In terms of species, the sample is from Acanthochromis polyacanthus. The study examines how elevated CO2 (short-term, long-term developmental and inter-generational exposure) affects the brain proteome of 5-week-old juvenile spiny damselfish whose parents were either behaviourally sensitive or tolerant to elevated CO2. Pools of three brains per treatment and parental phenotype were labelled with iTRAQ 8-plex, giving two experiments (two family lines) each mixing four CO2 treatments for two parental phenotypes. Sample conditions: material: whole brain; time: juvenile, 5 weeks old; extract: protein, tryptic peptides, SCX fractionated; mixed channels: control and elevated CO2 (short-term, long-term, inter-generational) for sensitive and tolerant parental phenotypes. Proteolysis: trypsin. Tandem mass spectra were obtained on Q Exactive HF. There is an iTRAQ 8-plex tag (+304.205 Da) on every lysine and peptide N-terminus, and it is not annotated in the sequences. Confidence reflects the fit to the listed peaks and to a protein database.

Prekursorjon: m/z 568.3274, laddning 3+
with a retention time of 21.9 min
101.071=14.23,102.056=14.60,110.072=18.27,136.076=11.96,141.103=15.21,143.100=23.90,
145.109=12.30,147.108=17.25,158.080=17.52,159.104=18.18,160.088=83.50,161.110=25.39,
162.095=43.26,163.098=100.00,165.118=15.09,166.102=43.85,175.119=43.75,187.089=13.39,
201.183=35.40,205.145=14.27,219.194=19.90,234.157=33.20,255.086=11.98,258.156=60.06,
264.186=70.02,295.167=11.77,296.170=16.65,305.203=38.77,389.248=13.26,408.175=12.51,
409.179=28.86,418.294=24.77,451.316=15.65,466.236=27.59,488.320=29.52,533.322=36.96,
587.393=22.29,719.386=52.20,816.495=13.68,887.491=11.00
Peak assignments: 175.119 (y1+ +R); 389.248 (y3+ +LT); 488.320 (y4+ +V); 587.393 (y5+ +V); 816.495 (y7+ +TQ); 418.294 (b1+ +L); 533.322 (b2+ +D); 719.386 (b4+ +EG); 887.491 (b6+ +PA); 258.156 (y2-H2O+); 101.071 (imm(Q)); 102.056 (imm(E))
Likeliest peptide: LDEGPATQVVLTR
Est. probability: 0.99
Modified residues: only the fixed ones | Molecular formula: C67[13C]7H127N20[15N]O24 | Share of listed intensity explained: 30% | Bonds covered: 8 of 12 | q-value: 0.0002 | Organism: Acanthochromis polyacanthus | Neutral mass: 1701.960 Da | Order not shown by the fragments: E3-G4, P5-A6, T7-Q8, L11-T12